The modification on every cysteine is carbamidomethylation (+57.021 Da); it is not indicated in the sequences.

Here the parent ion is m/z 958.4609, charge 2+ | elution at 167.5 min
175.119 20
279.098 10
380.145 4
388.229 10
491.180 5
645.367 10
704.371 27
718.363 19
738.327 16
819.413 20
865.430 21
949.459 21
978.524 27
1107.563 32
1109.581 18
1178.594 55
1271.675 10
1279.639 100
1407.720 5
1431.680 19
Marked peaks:
mz,ion
175.119,y1
279.098,b2
380.145,b3
388.229,y3
491.180,b4-18
704.371,y12^2+
718.363,y6
738.327,b6
819.413,y14^2+
865.430,y7
949.459,parent-18^2+
978.524,y8
1107.563,y9
1178.594,y10
1279.639,y11
1407.720,y12
Interpretation: YDTEKTAELFCGIVNR (99%)
Mods: only the fixed ones
Elemental formula: C83H130N22O28S
Theoretical neutral mass: 1914.9146 Da
Cleavages seen: 11 of 15
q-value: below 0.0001
Taxon: Pseudomonas putida
Measured neutral mass: 1914.907 Da
Stretches of unproven order: Y1-D2, C11-I13, V14-N15

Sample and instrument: The sample comes from Pseudomonas putida KT2440. Sample conditions: strain: PaW85 (KT2440 isogenic); material: whole cells; genotype: truA deletion; medium: M9 glucose + casamino acids; time: mid-log phase. Digested with trypsin. Instrument | LTQ Orbitrap XL.